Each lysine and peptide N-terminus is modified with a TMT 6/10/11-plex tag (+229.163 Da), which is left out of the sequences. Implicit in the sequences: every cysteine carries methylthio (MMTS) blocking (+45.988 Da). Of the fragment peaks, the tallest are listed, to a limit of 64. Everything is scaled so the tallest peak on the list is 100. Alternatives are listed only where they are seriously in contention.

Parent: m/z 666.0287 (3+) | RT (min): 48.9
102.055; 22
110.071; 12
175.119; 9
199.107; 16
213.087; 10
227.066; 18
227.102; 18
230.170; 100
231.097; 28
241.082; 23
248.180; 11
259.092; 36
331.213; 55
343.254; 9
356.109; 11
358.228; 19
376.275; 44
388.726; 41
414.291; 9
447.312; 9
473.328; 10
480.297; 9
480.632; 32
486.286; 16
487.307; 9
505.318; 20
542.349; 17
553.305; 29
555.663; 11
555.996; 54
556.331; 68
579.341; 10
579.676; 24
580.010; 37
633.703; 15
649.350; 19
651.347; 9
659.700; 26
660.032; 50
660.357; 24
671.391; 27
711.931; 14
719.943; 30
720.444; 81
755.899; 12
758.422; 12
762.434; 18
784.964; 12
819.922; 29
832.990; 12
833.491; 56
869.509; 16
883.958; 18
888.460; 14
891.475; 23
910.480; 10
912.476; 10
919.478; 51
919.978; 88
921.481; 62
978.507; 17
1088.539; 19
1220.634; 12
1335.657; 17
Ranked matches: {"QQYLQ[Deamidated]SIEDREK": 0.99}
PTMs: deamidation on Q5
Elemental formula: C81[13C]8H144N20[15N]2O29
Calculated mass: 1995.0679 Da
Protein match: Succinate dehydrogenase [ubiquinone] iron-sulfur subunit, mitochondrial (Sdhb, Q9CQA3)
Species: Mus musculus
Observed mass: 1995.064 Da
Order taken from the database: I7-E8
Annotated peaks: 102.055 -> E immonium, 230.170 -> intact tag, 331.213 -> y3 2+, 358.228 -> b1, 376.275 -> y1, 388.726 -> y4 2+, 486.286 -> b2, 487.307 -> y2-H2O, 505.318 -> y2, 553.305 -> y7 2+, 649.350 -> b3, 660.357 -> precursor-NH3 3+, 755.899 -> y10 2+, 762.434 -> b4, 819.922 -> y11 2+, 888.460 -> y5-NH3, 891.475 -> b5, 978.507 -> b6, 1220.634 -> b8, 1335.657 -> b9

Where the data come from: The sample was obtained from Mus musculus. The sample: strain: C57BL/6J; material: quadriceps muscle; extract: TiO2 phosphopeptide enrichment (acetyl-lysine flow-through); sex: female; mixed groups: young, aged, aged + Corylin, pooled reference. Proteolysis was carried out with trypsin. The experiment used Orbitrap Fusion Lumos as its mass spectrometer.